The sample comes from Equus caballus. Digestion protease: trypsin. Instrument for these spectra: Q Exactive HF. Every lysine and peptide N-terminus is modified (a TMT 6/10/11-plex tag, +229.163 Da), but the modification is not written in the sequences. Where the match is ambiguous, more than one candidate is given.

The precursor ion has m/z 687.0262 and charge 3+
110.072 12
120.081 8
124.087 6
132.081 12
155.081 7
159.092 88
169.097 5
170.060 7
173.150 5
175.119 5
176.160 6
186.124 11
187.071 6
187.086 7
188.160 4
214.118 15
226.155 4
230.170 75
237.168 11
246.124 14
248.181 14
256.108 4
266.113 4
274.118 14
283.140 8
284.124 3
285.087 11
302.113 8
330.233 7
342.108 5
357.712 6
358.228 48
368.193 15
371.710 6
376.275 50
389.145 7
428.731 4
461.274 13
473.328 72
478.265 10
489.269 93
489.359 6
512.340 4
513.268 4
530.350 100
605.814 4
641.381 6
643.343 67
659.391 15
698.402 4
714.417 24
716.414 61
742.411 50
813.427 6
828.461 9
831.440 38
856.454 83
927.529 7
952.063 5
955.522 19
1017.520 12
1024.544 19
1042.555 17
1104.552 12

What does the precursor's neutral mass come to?
It comes to 2058.057 Da, via (m/z − 1.00728) × 3.

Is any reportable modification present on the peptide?
No, nothing to report.

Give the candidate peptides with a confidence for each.
QMPGVNVSWDGEGPK - 99%

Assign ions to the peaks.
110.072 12 unknown
120.081 8 unknown
124.087 6 unknown
132.081 12 unknown
155.081 7 int(PG)
159.092 88 imm W
169.097 5 unknown
170.060 7 unknown
173.150 5 unknown
175.119 5 unknown
176.160 6 unknown
186.124 11 int(VN-CO)
187.071 6 int(GE)
187.086 7 unknown
188.160 4 unknown
214.118 15 int(VN)
226.155 4 unknown
230.170 75 cleaved tag
237.168 11 y2 2+
246.124 14 int(SW-CO)
248.181 14 unknown
256.108 4 int(SW-H2O)
266.113 4 int(EGP-H2O)
274.118 14 int(SW)
283.140 8 unknown
284.124 3 int(EGP)
285.087 11 unknown
302.113 8 int(WD)
330.233 7 a1
342.108 5 unknown
357.712 6 unknown
358.228 48 b1
368.193 15 int(PGVN)
371.710 6 unknown
376.275 50 y1
389.145 7 int(SWD)
428.731 4 unknown
461.274 13 a2
473.328 72 y2
478.265 10 unknown
489.269 93 b2
489.359 6 unknown
512.340 4 y3-H2O
513.268 4 unknown
530.350 100 y3
605.814 4 unknown
641.381 6 y4-H2O
643.343 67 b4
659.391 15 y4
698.402 4 y5-H2O
714.417 24 a5
716.414 61 y5
742.411 50 b5
813.427 6 y6-H2O
828.461 9 a6
831.440 38 y6
856.454 83 b6
927.529 7 a7
952.063 5 unknown
955.522 19 b7
1017.520 12 y7
1024.544 19 b8-H2O
1042.555 17 b8
1104.552 12 y8

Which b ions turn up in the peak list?
b1, b2, b4, b5, b6, b7 and b8.

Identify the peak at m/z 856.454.
The annotation at m/z 856.454 is b6, which stands for the first 6 residues (QMPGVN), charge 1+.

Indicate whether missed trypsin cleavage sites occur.
No site was missed.

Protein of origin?
Dihydrolipoamide acetyltransferase component of pyruvate dehydrogenase complex (PDHX, A0A3Q2H4F7), residues 346 to 360 (other genes whose proteins hold it: 1).